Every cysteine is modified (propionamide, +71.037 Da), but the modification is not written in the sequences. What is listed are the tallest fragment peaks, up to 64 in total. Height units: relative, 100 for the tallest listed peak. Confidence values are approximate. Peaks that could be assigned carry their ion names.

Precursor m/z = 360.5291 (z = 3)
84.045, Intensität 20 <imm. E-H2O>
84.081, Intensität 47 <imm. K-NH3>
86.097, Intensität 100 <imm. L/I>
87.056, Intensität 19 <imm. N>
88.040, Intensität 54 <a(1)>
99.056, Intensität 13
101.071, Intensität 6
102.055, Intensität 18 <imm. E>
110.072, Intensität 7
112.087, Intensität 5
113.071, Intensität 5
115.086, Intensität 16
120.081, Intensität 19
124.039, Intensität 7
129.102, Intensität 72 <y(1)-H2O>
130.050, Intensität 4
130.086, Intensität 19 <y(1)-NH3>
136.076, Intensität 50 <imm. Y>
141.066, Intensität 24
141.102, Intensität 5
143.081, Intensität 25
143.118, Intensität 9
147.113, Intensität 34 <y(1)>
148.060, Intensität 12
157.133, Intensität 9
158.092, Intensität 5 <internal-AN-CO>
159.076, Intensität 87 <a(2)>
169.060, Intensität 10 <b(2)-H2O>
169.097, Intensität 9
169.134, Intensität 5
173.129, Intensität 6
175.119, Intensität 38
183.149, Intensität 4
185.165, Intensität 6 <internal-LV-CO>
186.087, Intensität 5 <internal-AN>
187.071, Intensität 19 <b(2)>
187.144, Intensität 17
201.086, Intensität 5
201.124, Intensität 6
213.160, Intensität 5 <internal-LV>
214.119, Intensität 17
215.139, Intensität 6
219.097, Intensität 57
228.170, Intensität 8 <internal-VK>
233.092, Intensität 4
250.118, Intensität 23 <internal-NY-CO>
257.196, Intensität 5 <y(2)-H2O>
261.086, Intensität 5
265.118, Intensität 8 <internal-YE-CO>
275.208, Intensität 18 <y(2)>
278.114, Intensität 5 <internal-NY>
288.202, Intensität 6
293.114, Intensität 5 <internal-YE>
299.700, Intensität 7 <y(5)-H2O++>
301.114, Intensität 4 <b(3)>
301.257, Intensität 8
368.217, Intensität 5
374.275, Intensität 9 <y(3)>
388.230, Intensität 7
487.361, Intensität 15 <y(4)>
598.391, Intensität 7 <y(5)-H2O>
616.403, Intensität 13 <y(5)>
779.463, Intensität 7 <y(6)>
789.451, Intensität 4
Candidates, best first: {"DANYELVKK": "secure"}
Modified residues: none
Elemental formula: C48H78N12O16
Mass error: -0.4 ppm
Backbone bonds with an ion: 7 of 8
From protein: Uncharacterized protein (PANT1444_LOCUS4615, A0A7S0E8Z7)
Residues: 42-50
Precursor neutral mass: 1078.565 Da
Order not fixed by the main ion series: D1-A2

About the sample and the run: Protease: trypsin. Fragmentation = HCD.